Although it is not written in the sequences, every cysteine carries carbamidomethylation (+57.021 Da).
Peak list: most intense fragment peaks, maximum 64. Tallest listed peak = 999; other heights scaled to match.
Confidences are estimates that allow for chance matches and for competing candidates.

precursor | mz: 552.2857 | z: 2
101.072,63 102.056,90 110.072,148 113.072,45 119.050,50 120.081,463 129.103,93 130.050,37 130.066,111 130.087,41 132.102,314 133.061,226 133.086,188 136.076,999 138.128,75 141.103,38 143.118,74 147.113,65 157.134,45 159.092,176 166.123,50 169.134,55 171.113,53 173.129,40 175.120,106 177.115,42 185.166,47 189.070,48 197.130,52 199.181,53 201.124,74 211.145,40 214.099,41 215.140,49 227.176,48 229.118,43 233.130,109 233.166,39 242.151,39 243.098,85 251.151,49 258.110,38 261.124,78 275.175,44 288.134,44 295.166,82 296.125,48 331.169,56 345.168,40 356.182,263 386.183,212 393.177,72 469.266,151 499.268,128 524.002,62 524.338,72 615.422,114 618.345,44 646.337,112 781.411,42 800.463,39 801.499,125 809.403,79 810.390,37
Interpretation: TFHIFYYL
Est. probability: 95%
Mods: none; Formula: C58H74N10O12; Precursor mass error: +7.3 ppm; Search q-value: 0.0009; Species: Homo sapiens; Peptide ends: one end was not made by the enzyme
Fragment ions:
101.072,63(?) 102.056,90(?) 110.072,148(immonium H) 113.072,45(?) 119.050,50(?) 120.081,463(immonium F) 129.103,93(?) 130.050,37(?) 130.066,111(?) 130.087,41(?) 132.102,314(y1) 133.061,226(?) 133.086,188(?) 136.076,999(immonium Y) 138.128,75(?) 141.103,38(?) 143.118,74(?) 147.113,65(?) 157.134,45(?) 159.092,176(?) 166.123,50(?) 169.134,55(?) 171.113,53(?) 173.129,40(?) 175.120,106(?) 177.115,42(?) 185.166,47(?) 189.070,48(?) 197.130,52(?) 199.181,53(?) 201.124,74(?) 211.145,40(?) 214.099,41(?) 215.140,49(?) 227.176,48(?) 229.118,43(?) 233.130,109(?) 233.166,39(?) 242.151,39(?) 243.098,85(?) 251.151,49(?) 258.110,38(?) 261.124,78(?) 275.175,44(?) 288.134,44(?) 295.166,82(y2) 296.125,48(?) 331.169,56(?) 345.168,40(?) 356.182,263(?) 386.183,212(b3) 393.177,72(?) 469.266,151(?) 499.268,128(b4) 524.002,62(?) 524.338,72(?) 615.422,114(?) 618.345,44(a5) 646.337,112(b5) 781.411,42(a6) 800.463,39(?) 801.499,125(?) 809.403,79(b6) 810.390,37(?)

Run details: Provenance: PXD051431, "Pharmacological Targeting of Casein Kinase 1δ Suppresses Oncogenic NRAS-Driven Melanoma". The sample was taken from Homo sapiens. Recorded for this sample: strain: SK-MEL-103; material: cells; treatment: bait: FLAG-S-NRAS Q61R; extract: tandem affinity purification (anti-FLAG then S-protein). The protease used was trypsin. The fragmentation method was HCD, and the measurements were made on Q Exactive.